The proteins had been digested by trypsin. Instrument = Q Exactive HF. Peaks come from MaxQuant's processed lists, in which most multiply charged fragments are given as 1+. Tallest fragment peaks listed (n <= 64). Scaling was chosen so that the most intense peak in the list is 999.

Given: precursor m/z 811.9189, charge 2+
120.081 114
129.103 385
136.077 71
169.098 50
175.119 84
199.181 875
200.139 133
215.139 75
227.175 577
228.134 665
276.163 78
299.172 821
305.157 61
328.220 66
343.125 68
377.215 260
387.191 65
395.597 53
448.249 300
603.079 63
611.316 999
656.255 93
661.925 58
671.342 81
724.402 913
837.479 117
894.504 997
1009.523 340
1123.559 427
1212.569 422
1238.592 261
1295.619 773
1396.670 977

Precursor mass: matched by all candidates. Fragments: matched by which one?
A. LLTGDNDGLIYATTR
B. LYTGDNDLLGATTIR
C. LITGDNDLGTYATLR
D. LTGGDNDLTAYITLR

Answer: A
Matches among the b and y ions: 15 for A, 1 for B, 10 for C and 3 for D.

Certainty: very strong
Annotated peaks: immonium Y 136.077, y1 175.119, a2 199.181, internal LT 215.139, b2 227.175, y2 276.163, b3 328.220, y3 377.215, y4 448.249, y5 611.316, y6 724.402, y7 837.479, y8 894.504, y9 1009.523, y10 1123.559, y11 1238.592, y12 1295.619, y13 1396.670